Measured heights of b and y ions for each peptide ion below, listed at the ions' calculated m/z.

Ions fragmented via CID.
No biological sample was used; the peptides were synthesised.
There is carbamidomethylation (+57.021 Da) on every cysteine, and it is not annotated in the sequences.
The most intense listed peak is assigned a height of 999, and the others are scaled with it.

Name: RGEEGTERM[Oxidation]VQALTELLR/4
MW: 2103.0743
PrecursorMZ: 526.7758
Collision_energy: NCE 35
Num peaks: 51
172.090 2 b3 2+
175.119 43 y1
201.147 16 y3 2+
214.130 8 b2
236.611 3 b4 2+
265.668 9 y4 2+
288.203 103 y2
315.646 21 b6 2+
316.192 104 y5 2+
343.172 26 b3
372.734 129 y6 2+
380.167 22 b7 2+
387.849 100 b10 3+
401.287 209 y3
408.253 29 y7 2+
430.535 260 b11 3+
449.259 18 y11 3+
454.214 697 b12 3+
458.218 40 b8 2+
472.215 66 b4
472.282 66 y8 2+
491.909 460 b13 3+
492.273 460 y12 3+
521.816 2 y9 2+
529.237 14 b5
530.330 11 y4
531.735 91 b9 2+
544.963 13 y14 3+
568.605 23 b15 3+
581.269 291 b10 2+
595.334 12 y10 2+
606.300 114 b16 3+
630.284 21 b6
631.377 648 y5
643.995 97 b17 3+
645.299 382 b11 2+
673.385 10 y11 2+
680.817 999 b12 2+
737.359 305 b13 2+
737.906 305 y12 2+
744.461 53 y6
759.327 10 b7
787.883 24 b14 2+
788.430 27 y13 2+
815.499 80 y7
852.404 89 b15 2+
881.462 6 y15 2+
908.947 34 b16 2+
943.557 1 y8
965.489 1 b17 2+
1161.532 2 b10

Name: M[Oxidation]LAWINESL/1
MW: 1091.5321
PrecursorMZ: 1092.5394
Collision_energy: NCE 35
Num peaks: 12
332.164 104 b3
348.177 9 y3
462.219 62 y4
518.243 429 b4
575.304 166 y5
631.327 682 b5
745.370 222 b6
761.383 692 y6
832.420 172 y7
874.413 999 b7
945.504 26 y8
961.445 651 b8

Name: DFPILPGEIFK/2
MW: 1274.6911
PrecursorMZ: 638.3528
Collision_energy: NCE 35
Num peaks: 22
263.103 16 b2
294.181 4 y2
297.168 1 y5 2+
360.155 16 b3
402.237 2 y7 2+
407.265 4 y3
473.239 30 b4
507.305 999 y9 2+
536.308 3 y4
580.839 12 y10 2+
586.324 117 b5
593.329 7 y5
683.376 3 b6
690.382 210 y6
740.398 2 b7
803.466 83 y7
869.440 3 b8
916.550 21 y8
982.524 5 b9
1013.603 61 y9
1129.593 5 b10
1160.671 1 y10

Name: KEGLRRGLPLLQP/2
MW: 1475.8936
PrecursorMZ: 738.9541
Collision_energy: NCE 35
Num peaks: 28
244.129 15 y2
258.145 37 b2
315.166 12 b3
357.213 29 y3
399.241 29 b7 2+
428.250 68 b4
447.282 26 y8 2+
470.297 30 y4
504.309 31 b9 2+
525.333 74 y9 2+
567.350 104 y5
584.352 44 b5
610.385 331 y11 2+
617.393 162 b11 2+
680.434 318 y6
681.422 999 b12 2+
740.453 2 b6
797.474 17 b7
893.557 90 y8
910.558 48 b8
1007.611 32 b9
1049.658 48 y9
1120.695 52 b10
1162.742 15 y10
1219.763 23 y11
1233.779 34 b11
1348.806 17 y12
1361.838 49 b12